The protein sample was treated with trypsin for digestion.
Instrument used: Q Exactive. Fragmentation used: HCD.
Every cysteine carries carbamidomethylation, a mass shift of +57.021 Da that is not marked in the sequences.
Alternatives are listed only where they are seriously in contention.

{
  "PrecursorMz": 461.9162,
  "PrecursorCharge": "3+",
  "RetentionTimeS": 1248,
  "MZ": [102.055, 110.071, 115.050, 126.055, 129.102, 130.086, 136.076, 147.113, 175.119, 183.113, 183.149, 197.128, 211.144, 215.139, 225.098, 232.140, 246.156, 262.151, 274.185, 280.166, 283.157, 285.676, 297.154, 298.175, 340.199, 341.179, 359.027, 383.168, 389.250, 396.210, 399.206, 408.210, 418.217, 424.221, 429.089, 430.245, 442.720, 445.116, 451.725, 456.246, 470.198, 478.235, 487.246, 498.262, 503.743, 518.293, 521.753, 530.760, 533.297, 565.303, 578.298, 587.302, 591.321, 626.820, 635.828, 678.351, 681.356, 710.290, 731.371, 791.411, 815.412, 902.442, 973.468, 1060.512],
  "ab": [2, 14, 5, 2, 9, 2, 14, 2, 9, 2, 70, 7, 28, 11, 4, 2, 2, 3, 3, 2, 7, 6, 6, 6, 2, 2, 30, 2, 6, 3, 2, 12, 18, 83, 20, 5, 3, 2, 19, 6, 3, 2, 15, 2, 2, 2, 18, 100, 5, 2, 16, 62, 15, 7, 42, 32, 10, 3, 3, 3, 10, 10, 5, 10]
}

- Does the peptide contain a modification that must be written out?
  Yes, this peptide has a diglycine remnant of ubiquitin on K10.

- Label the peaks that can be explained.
  110.071	immonium H
175.119	y1
183.149	a2
211.144	b2
225.098	internal SH
262.151	y2
280.166	internal PIS-H2O
298.175	internal PIS
383.168	internal SASH
399.206	y6-H2O^2
408.210	y6^2
424.221	y11^3
442.720	y7-H2O^2
451.725	y7^2
456.246	internal PISAS
478.235	y8-H2O^2
487.246	y8^2
521.753	y9-H2O^2
530.760	y9^2
578.298	y10-H2O^2
587.302	y10^2
591.321	y4
626.820	y11-H2O^2
635.828	y11^2
678.351	y5
815.412	y6
902.442	y7
1060.512	y9

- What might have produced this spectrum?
    LPISASHSSK(gg)SR: 99%